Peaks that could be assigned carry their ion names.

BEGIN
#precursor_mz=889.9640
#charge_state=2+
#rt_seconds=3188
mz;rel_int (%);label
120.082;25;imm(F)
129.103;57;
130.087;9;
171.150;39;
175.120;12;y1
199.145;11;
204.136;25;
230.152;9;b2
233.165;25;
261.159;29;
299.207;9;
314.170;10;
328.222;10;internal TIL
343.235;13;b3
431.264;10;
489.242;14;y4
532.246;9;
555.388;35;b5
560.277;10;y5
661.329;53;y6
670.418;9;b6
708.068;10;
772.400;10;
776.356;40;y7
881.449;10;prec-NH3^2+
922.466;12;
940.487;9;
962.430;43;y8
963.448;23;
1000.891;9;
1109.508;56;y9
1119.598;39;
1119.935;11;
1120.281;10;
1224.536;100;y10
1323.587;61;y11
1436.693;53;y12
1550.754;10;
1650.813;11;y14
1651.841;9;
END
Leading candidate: KTILVDFWDTAGQER
Confidence in the match: high
Mods: none
Molecular formula: C80H123N21O25
Calculated monoisotopic mass: 1777.8999 Da
Precursor mass error: +7.6 ppm
Backbone bonds with an ion: 12 of 14
Organism: Homo sapiens
Observed mass: 1777.913 Da
Order not shown by the fragments: G12-E14

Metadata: The sample is from Homo sapiens. The method of fragmentation was HCD.